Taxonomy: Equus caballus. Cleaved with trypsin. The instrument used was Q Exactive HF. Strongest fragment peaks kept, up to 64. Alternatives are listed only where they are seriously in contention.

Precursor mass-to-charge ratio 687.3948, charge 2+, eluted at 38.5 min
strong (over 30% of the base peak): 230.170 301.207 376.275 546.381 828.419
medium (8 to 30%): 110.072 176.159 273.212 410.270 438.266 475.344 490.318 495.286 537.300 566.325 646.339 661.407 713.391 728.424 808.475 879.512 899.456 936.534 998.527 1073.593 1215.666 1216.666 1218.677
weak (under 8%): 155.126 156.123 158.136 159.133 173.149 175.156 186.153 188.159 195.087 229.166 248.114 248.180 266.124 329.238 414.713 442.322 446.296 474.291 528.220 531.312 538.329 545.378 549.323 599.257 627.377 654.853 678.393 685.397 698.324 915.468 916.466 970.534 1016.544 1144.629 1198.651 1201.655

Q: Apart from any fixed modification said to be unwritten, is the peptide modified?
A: Yes. To be listed: a TMT 6/10/11-plex tag on the N-terminus and a TMT 6/10/11-plex tag on K9.

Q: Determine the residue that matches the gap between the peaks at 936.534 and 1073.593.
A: The interval measures 137.059 and matches histidine (H), residue mass 137.059.

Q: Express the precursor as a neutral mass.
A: Subtract 1.00728 from the m/z and multiply the result by 2: 1372.775 Da.

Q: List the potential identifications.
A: (+229.16)-AHGAFDAVK(+229.16)
Match probability: 99%
Competing matches: -

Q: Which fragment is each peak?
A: 110.072: imm. H, 195.087: int. HG, 230.170: whole tag, 266.124: int. HGA, 273.212: a1, 301.207: b1, 376.275: y1, 410.270: a2, 414.713: b6++, 438.266: b2, 475.344: y2, 495.286: b3, 537.300: y8++, 538.329: a4, 546.381: y3, 566.325: b4, 661.407: y4, 678.393: precursor-H2O++, 685.397: a5, 713.391: b5, 808.475: y5, 828.419: b6, 879.512: y6, 899.456: b7, 936.534: y7, 970.534: a8, 998.527: b8, 1073.593: y8

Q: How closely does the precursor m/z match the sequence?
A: m/z calculated: 687.4007. Resulting error: -8.6 ppm.

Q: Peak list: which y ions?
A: y1, y2, y3, y4, y5, y6, y7 and y8.

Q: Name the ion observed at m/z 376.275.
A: Ion y1 is the peak at m/z 376.275: the last residue (K), charge 1+.